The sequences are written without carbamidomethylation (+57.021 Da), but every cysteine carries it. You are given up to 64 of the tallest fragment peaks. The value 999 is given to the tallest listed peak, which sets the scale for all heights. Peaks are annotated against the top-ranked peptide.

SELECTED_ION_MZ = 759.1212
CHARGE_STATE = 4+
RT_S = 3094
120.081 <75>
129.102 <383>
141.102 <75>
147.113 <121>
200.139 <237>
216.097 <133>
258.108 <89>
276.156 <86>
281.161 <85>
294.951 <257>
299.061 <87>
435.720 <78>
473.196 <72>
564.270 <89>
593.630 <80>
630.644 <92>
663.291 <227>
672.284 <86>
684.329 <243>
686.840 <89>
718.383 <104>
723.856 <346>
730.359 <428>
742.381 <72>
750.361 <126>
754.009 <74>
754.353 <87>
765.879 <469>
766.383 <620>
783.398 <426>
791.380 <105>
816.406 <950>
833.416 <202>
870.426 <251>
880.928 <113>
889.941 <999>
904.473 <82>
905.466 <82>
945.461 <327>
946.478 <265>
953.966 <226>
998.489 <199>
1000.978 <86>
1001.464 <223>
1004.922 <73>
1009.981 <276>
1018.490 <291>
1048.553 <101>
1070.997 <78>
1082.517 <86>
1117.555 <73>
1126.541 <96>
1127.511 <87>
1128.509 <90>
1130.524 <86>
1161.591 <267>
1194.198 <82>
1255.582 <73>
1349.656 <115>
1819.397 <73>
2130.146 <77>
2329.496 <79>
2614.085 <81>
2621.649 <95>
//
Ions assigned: 120.081 [b3-H2O^2], 129.102 [y1-H2O], 147.113 [y1], 200.139 [b2], 216.097 [internal SQ], 258.108 [internal QE], 276.156 [y2], 435.720 [b9^2], 473.196 [internal SQEQ], 564.270 [b11^2], 593.630 [y16^3], 663.291 [y6], 684.329 [b7], 686.840 [y12^2], 730.359 [y13^2], 765.879 [y14^2], 766.383 [b8-NH3], 783.398 [b8], 791.380 [y7], 816.406 [y15^2], 870.426 [b9], 880.928 [y16-H2O^2], 889.941 [y16^2], 904.473 [y8], 953.966 [y17^2], 998.489 [b10], 1009.981 [y18-NH3^2], 1018.490 [y18^2], 1082.517 [y19^2], 1255.582 [b12]
Peptide candidates:
1) AKGPSENVSQEQFTASMSHLLKGNSEEK [99%]
Modified residues: none; Molecular formula: C127H205N37O47S; Calculated mass: 3032.4509 Da; Mass error: +1.6 ppm; Explained intensity: 64%; Backbone bonds with an ion: 16 of 27; Source protein: MTOR-associated protein MEAK7 (MEAK7, Q6P9B6); Residues: 79-106; Protein's organism: Homo sapiens; Neutral mass: 3032.456 Da; Residues whose order the peaks leave open: A1-K2, G3-N7, M17-L20, G23-E26

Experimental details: Sample organism: Homo sapiens. Protease used: trypsin. The data were collected using HCD fragmentation.